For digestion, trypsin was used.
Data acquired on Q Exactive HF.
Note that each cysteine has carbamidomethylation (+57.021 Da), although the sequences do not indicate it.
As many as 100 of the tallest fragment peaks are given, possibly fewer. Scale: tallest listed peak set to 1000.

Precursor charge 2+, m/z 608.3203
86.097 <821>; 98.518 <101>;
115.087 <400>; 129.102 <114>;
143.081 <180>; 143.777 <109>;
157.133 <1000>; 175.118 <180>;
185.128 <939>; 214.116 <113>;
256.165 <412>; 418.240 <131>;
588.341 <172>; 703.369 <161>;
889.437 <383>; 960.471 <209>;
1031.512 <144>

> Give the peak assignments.
  157.133 a2+
  185.128 b2+
  86.097 immonium L/I
  256.165 b3+
  115.087 int(AA-CO)
  889.437 y9+
  960.471 y10+
  143.081 int(AA)
  175.118 y1+
  588.341 y6+
  703.369 y7+
  1031.512 y11+
  418.240 y4+
  214.116 int(AAA)

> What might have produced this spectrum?
ALAAADDAVTAAR
Certainty: 99%

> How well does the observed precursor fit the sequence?
The error is +0.4 ppm relative to the theoretical m/z of 608.3200.

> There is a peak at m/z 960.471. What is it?
The signal at m/z 960.471 is annotated y10+: the last 10 residues (AADDAVTAAR), charge 1+.

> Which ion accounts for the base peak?
The peak at m/z 157.133 is the ion a2+, which here means the first 2 residues (AL), charge 1+, minus CO.